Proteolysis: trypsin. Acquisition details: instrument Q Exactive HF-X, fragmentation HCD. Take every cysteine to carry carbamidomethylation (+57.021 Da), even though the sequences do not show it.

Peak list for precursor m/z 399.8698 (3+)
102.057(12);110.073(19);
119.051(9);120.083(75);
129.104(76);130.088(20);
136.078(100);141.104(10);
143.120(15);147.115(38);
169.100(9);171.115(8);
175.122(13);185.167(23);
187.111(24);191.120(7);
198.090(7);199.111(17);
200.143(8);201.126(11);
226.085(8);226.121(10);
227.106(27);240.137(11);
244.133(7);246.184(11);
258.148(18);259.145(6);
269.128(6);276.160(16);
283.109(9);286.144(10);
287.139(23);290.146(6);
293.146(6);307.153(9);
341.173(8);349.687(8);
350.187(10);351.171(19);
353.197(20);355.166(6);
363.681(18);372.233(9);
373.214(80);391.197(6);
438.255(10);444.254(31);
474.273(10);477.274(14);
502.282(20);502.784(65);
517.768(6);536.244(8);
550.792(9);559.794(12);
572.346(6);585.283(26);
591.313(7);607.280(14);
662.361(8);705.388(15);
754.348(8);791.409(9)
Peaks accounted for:
ion	m/z
y1 +K	147.115
y2 +E	276.160
y3 +P	373.214
y3++	187.111
y4 +A	444.254
y6 +AF	662.361
y7 +E	791.409
y9++ +DK	517.768
b4	536.244
b5 +A	607.280
b6 +F	754.348
y1-H2O	129.104
y1-NH3	130.088
y2-H2O	258.148
Imm-E	102.057
Imm-F	120.083
Imm-Y	136.078
Possible sequences:
1) YDKEAFAPEK [99%]
Monoisotopic mass: 1196.5714 Da; Precursor error: +13.5 ppm; Cleavages seen: 8 of 9; Protein match: acetyl-CoA C-acetyltransferase (mevB, A0A1D2KQ86); Species: Brochothrix thermosphacta; Observed mass: 1196.588 Da